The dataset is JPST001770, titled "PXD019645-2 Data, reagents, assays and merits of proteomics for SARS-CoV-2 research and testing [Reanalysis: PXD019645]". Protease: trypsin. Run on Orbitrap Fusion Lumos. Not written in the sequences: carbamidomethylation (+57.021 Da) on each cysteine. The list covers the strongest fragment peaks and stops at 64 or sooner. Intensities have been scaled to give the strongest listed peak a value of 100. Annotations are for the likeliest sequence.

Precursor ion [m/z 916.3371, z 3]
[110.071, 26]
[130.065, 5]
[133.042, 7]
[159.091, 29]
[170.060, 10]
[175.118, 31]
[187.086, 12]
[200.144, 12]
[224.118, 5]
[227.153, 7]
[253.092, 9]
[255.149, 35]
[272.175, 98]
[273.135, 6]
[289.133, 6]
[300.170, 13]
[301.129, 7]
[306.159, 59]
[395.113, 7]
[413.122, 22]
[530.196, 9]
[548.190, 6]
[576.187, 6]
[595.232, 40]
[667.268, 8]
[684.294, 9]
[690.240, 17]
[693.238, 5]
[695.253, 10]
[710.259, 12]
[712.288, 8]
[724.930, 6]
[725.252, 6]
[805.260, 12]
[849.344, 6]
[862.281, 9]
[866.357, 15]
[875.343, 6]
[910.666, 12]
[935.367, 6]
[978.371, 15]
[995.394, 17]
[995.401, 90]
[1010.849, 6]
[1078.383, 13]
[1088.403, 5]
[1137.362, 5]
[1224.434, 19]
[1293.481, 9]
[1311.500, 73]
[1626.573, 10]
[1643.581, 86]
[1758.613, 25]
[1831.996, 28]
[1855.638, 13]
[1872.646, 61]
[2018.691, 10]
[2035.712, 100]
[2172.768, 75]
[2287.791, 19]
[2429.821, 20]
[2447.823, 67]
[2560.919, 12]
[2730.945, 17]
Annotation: y16 2035.71 | a2 272.18 | y7 995.40 | y13 1643.58 | y17 2172.77 | y10 1311.50 | y19 2447.82 | y15 1872.65 | y2 306.16 | y4 595.23 | y1 175.12 | W immonium 159.09 | H immonium 110.07 | y14 1758.61 | int(CDH) 413.12 | y19-H2O 2429.82 | y18 2287.79 | y6 866.36 | y7-NH3 978.37 | y15-NH3 1855.64 | y17-NH3(2+) 1078.38 | b2 300.17 | y20 2560.92 | prec-NH3(3+) 910.67 | y5 710.26 | y16-NH3 2018.69 | a5 684.29 | y10-H2O 1293.48 | int(DH) 253.09 | int(DHYN) 530.20 | b5 712.29 | int(HY) 301.13 | C(cam) immonium 133.04 | b6 875.34 | int(CDHY) 576.19 | int(HY-CO) 273.14 | y2-NH3 289.13 | y5-NH3 693.24
Hits:
- WICDHYNDCGDNSDERDCEMR, very high
PTMs: only the fixed ones
Elemental formula: C107H155N35O43S4
Monoisotopic mass: 2745.9901 Da
Matched intensity: 80%
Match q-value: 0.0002
Neutral mass: 2745.989 Da
Residues whose order the peaks leave open: C9-D11, N12-D14, C18-E19